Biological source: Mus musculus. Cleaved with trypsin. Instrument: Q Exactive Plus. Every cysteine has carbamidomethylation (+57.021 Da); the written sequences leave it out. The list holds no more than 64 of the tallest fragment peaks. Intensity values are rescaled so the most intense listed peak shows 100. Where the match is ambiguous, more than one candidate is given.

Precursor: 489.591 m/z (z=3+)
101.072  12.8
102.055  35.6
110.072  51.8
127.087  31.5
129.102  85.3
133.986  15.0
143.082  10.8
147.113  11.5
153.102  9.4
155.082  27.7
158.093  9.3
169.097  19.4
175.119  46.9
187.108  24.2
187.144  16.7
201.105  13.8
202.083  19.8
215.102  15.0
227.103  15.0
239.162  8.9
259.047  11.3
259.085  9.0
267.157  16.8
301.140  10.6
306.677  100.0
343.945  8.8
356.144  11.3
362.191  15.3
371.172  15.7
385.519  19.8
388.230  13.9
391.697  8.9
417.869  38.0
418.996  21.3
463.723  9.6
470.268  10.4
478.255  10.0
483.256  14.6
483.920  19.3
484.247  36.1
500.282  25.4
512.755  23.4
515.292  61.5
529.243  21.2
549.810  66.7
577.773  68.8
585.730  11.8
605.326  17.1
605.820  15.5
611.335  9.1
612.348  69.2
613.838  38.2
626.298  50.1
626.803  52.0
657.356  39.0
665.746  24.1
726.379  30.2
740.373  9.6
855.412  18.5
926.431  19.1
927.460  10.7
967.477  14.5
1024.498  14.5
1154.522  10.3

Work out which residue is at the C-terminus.
Arginine (R).

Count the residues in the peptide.
13 residues in total.

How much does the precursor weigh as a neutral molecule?
1465.751 Da, i.e. (m/z − 1.00728) × 3.

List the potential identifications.
KSNLGPEEPPKDR (prob. 99%)

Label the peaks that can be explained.
102.055: immonium E; 158.093: y1-NH3+; 175.119: y1+; 306.677: y5++; 356.144: internal-PEE; 362.191: y6-H2O++; 483.256: b5-NH3+; 483.920: parent-NH3+++; 484.247: y8++; 500.282: b5+; 512.755: y9++; 515.292: y4+; 612.348: y5+; 726.379: b7+; 855.412: b8+; 967.477: y8+; 1024.498: y9+

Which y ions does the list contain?
y1, y4, y5, y8 and y9.

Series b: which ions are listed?
b5, b7 and b8.

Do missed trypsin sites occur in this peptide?
2, namely after K1 and K11.

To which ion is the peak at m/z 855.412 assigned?
The signal at m/z 855.412 corresponds to b8+, namely the first 8 residues (KSNLGPEE), charge 1+.